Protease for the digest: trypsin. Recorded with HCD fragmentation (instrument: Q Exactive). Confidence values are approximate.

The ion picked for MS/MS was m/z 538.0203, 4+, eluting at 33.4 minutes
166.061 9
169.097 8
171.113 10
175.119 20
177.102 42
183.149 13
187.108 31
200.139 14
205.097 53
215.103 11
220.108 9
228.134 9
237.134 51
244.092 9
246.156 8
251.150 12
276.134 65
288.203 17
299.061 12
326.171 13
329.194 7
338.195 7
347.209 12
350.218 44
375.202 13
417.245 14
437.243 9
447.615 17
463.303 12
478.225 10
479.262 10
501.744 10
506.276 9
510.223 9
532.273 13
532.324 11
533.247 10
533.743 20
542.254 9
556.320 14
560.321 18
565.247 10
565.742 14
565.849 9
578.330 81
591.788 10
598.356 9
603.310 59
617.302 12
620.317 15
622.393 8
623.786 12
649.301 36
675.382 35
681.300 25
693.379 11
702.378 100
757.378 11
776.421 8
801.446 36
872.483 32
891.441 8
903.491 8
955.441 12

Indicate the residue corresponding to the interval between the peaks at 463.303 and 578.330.
The separation is 115.027, consistent with aspartate (D) at residue mass 115.027.

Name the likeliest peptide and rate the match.
VHLIDPLDVQDM(ox)HNLM(ox)AR
Estimated confidence: 99%

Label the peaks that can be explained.
  175.119 y1
  246.156 y2
  506.276 y4
  620.317 y5
  757.378 y6
  510.223 y8^2+
  623.786 y10^2+
  681.300 y11^2+
  237.134 b2
  350.218 b3
  463.303 b4
  578.330 b5
  675.382 b6
  338.195 b6^2+
  903.491 b8
  329.194 y3-CH4SO
  556.320 y5-CH4SO
  693.379 y6-CH4SO
  955.441 y8-CH4SO
  478.225 y8-CH4SO^2+
  565.247 y9-H2O^2+
  565.742 y9-NH3^2+
  591.788 y10-CH4SO^2+
  649.301 y11-CH4SO^2+
  560.321 b5-H2O
  326.171 int. IDP
  479.262 int. HLID

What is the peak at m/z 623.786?
At m/z 623.786 the ion is y10^2+, which denotes the last 10 residues (VQDMHNLMAR), charge 2+.

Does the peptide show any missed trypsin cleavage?
The peptide contains none.

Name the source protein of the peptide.
UDP-N-acetylglucosamine 2-epimerase (non-hydrolyzing) (Cthe_2601, A3DIM2, Acetivibrio thermocellus), residues 262 to 279.